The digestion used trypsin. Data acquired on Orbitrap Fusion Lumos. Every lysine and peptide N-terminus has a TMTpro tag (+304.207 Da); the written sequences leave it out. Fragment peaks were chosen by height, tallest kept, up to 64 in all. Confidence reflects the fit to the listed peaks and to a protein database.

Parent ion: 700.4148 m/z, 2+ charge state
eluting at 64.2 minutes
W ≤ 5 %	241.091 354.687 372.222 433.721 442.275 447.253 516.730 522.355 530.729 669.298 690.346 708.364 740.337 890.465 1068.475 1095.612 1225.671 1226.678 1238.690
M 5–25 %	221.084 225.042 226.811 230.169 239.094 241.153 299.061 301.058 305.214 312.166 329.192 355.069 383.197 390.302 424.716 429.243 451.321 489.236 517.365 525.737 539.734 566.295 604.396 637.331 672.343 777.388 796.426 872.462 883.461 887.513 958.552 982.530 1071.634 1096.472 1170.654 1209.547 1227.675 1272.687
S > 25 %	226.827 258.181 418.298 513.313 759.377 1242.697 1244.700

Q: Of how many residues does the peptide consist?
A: 11 residues in total.

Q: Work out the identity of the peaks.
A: y5 (513.313); b1 (418.298); b6 (887.513); y10 (982.530); b2 (517.365); y3 (329.192); y3-NH3 (312.166); b3 (604.396); y9 (883.461); y8 (796.426); b7 (958.552); tag ion (305.214); a1 (390.302); b8 (1071.634); y9-NH3++ (433.721); y4 (442.275)

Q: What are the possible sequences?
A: LVSPADALPGR 99%

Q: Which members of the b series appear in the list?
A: b1, b2, b3, b6, b7 and b8.

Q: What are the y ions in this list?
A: y3, y4, y5, y8, y9 and y10.